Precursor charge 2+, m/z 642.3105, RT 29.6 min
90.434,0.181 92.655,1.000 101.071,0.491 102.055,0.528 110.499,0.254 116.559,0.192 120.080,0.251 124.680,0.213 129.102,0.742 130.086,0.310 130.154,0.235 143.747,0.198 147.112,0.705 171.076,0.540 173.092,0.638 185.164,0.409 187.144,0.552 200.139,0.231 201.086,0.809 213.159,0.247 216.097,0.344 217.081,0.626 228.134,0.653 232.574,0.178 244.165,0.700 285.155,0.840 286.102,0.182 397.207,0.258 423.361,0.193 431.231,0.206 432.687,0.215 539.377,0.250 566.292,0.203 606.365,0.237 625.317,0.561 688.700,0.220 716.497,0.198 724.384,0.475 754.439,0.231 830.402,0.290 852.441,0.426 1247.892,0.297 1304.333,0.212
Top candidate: TDSQQVVESYK
Match probability: 0.99
Elemental formula: C54H86N14O22
Calculated mass: 1282.6041 Da
Mass error: +1.8 ppm
Bonds covered: 6 of 10
Precursor neutral mass: 1282.606 Da
Stretches of unproven order: T1-D2, S3-Q4, V7-E8, S9-Y10
Marked peaks:
90.434,0.181 [unknown] 92.655,1.000 [unknown] 101.071,0.491 [imm. Q] 102.055,0.528 [imm. E] 110.499,0.254 [unknown] 116.559,0.192 [unknown] 120.080,0.251 [unknown] 124.680,0.213 [unknown] 129.102,0.742 [y1-H2O] 130.086,0.310 [y1-NH3] 130.154,0.235 [unknown] 143.747,0.198 [unknown] 147.112,0.705 [y1] 171.076,0.540 [unknown] 173.092,0.638 [unknown] 185.164,0.409 [unknown] 187.144,0.552 [unknown] 200.139,0.231 [unknown] 201.086,0.809 [unknown] 213.159,0.247 [unknown] 216.097,0.344 [unknown] 217.081,0.626 [b2] 228.134,0.653 [unknown] 232.574,0.178 [unknown] 244.165,0.700 [unknown] 285.155,0.840 [unknown] 286.102,0.182 [b3-H2O] 397.207,0.258 [y3] 423.361,0.193 [unknown] 431.231,0.206 [unknown] 432.687,0.215 [unknown] 539.377,0.250 [unknown] 566.292,0.203 [unknown] 606.365,0.237 [unknown] 625.317,0.561 [y5] 688.700,0.220 [unknown] 716.497,0.198 [unknown] 724.384,0.475 [y6] 754.439,0.231 [unknown] 830.402,0.290 [unknown] 852.441,0.426 [y7] 1247.892,0.297 [unknown] 1304.333,0.212 [unknown]

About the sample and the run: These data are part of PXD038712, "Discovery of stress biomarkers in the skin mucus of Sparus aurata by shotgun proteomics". Taxonomy: Sparus aurata. Digested with trypsin. Recorded on Q Exactive.